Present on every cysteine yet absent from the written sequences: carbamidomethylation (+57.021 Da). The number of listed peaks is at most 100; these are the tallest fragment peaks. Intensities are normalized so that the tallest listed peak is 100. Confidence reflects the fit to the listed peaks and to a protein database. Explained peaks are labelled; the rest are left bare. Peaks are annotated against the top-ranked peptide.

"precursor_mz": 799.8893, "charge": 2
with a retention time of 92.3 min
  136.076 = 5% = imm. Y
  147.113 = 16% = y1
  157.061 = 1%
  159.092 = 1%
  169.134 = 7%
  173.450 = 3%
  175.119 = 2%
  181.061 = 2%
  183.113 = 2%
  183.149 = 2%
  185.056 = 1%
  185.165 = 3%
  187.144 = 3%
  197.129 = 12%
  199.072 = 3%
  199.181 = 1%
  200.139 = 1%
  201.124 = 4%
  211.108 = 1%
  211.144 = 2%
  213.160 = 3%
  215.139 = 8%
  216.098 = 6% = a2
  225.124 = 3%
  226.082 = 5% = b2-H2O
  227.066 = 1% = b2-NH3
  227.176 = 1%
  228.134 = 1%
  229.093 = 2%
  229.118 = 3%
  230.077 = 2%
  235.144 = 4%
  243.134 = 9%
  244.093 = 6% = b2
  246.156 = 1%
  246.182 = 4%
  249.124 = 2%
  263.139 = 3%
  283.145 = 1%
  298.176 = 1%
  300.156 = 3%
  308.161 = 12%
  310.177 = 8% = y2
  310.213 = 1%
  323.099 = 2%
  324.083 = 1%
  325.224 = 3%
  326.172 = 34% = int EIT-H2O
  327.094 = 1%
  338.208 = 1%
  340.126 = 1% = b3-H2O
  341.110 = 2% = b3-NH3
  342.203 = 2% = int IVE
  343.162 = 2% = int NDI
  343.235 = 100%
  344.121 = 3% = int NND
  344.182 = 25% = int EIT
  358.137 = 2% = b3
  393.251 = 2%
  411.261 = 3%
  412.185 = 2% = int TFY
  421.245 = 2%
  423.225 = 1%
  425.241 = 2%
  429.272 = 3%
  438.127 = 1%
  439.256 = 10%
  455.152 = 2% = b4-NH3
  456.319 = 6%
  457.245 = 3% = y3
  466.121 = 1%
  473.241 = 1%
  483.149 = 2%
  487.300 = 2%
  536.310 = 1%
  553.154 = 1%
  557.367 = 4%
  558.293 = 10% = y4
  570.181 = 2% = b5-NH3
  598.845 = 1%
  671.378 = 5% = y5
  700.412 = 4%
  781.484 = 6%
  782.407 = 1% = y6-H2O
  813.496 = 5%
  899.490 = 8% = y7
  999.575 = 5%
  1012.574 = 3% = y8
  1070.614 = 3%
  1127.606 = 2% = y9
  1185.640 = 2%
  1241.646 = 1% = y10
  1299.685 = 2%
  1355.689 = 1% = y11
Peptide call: NENNDIVEITFYK (99%)
Elemental formula: C71H107N17O25
Matched intensity: 35%
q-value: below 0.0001
Protein: MORN repeat protein (HMPREF0397_1313, D5RDM8)
Position in protein: 72-84
Measured neutral mass: 1597.764 Da
Residues the ladder does not order: N1-E2, V7-E8

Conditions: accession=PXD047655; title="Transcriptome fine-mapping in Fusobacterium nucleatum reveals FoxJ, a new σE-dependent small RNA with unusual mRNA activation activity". Taxonomy: Fusobacterium nucleatum subsp. nucleatum ATCC 23726. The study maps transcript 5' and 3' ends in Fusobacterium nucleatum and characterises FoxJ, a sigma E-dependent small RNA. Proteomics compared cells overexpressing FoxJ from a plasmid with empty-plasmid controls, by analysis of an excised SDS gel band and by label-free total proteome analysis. Recorded for this sample: strain: ATCC 23726; material: cells; genome: NZ_CP028109.1. Digestion enzyme: trypsin. Fragmentation by HCD; spectra measured on Orbitrap Fusion.